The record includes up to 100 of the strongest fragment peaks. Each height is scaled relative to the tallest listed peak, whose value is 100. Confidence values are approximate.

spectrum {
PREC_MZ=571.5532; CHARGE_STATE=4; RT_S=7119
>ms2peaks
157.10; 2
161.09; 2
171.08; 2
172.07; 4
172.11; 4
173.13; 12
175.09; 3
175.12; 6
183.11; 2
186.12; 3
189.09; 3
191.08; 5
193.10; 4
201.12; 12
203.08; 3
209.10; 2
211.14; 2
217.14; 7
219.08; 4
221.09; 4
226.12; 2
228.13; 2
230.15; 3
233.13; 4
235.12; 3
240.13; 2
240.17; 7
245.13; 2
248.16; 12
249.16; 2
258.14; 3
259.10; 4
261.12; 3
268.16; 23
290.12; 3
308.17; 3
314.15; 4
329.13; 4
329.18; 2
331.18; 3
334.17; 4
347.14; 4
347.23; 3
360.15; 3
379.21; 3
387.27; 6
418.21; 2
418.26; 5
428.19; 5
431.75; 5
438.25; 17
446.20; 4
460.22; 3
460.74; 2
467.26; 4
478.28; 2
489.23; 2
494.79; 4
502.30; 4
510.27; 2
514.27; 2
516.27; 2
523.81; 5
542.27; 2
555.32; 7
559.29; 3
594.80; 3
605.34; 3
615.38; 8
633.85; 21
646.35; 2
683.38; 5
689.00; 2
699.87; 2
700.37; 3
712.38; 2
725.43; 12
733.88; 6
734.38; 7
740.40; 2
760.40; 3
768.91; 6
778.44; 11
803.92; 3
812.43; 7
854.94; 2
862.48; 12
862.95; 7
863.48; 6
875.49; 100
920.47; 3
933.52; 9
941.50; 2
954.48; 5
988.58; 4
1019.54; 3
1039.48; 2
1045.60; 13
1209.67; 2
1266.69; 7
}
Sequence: ISMAGVTSGNVGYLAHGIHAVTK
Conf.: secure
Also possible: none in contention
Modifications: none; Chemical formula: C100H163N29O30S; Monoisotopic mass: 2282.1841 Da; Explained intensity: 37%; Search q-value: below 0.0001; Species: Sparus aurata; Neutral mass: 2282.184 Da; Order not fixed by the main ion series: I1-S2, M3-G5, G17-I18, T22-K23
Annotated peaks: 173.13 a2, 183.11 b2-H2O, 201.12 b2, 228.13 internal AGV, 230.15 y2-H2O, 240.13 internal GVT-H2O, 248.16 y2, 258.14 internal GVT, 259.10 internal SGN, 290.12 internal SMA, 308.17 internal HGI, 314.15 b3-H2O, 329.18 internal AGVT, 334.17 internal GYL, 347.14 internal SMAG, 347.23 y3, 360.15 internal TSGN, 379.21 internal LAHG, 418.26 y4, 431.75 y8++, 460.22 b5, 467.26 y9++, 523.81 y10++, 555.32 y5, 559.29 b6, 605.34 y11++, 633.85 y12++, 683.38 y13++, 725.43 y7, 740.40 y14++, 760.40 y15-NH3++, 768.91 y15++, 803.92 y16-NH3++, 812.43 y16++, 862.48 y8, 862.95 y17++, 933.52 y9, 1209.67 y11, 1266.69 y12

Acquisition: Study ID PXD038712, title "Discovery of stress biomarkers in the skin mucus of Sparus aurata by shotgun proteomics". Organism(s): Sparus aurata. Sample conditions: material: skin mucus; treatment: hypoxia. Enzymatic digestion was performed using trypsin. Spectrometer: Q Exactive.